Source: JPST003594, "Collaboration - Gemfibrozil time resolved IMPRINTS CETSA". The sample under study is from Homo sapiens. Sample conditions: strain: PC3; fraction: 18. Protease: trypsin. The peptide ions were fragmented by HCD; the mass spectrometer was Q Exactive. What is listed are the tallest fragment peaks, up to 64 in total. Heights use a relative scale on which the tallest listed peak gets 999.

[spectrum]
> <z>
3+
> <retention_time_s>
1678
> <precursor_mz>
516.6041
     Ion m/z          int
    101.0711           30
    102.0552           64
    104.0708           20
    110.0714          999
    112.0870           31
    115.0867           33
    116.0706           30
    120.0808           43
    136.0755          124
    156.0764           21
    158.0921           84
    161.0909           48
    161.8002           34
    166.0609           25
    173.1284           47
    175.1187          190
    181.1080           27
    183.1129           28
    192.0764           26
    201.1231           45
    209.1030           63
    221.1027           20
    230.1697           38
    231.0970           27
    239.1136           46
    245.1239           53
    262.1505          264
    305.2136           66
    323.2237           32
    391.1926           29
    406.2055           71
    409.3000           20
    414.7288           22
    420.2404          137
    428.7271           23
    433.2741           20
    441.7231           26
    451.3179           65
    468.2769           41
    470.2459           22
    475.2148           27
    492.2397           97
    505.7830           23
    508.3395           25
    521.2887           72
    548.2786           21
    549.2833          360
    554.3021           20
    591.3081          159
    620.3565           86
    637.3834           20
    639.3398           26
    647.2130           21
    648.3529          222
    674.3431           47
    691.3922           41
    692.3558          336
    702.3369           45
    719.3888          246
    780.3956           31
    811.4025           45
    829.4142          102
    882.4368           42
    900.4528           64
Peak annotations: 175.1187: y(1), 262.1505: y(2), 391.1926: y(3), 492.2397: y(4), 591.3081: y(5), 692.3558: y(6), 829.4142: y(7), 900.4528: y(8), 420.2404: b(1), 549.2833: b(2), 648.3529: b(3), 719.3888: b(4), 428.7271: b(5)++, 158.0921: y(1)-NH3, 245.1239: y(2)-NH3, 475.2148: y(4)-NH3, 674.3431: y(6)-H2O, 811.4025: y(7)-H2O, 406.2055: y(7)-H2O++, 882.4368: y(8)-H2O, 441.7231: y(8)-H2O++, 470.2459: b(6)-H2O++, 521.2887: a(2), 620.3565: a(3), 691.3922: a(4), 173.1284: internal-TV-CO, 181.1080: internal-AH-CO, 183.1129: internal-TV-H2O, 201.1231: internal-TV, 209.1030: internal-AH, 221.1027: internal-HT-H2O, 231.0970: internal-TE, 239.1136: internal-HT, 102.0552: imm. E, 110.0714: imm. H, 112.0870: imm. R-NH3, 305.2136: cleaved tag
Top hit: [TMTpro]-DEVAHTVTESR, near certain
Modified residues: a TMTpro tag on the N-terminus
Monoisotopic mass: 1546.7912 Da
Mass error: -0.5 ppm
Intensity explained: 83%
Bond coverage: 10 of 10
From protein: RAC-beta serine/threonine-protein kinase (AKT2, P31751)
Protein's organism: Homo sapiens
Order not fixed by the main ion series: none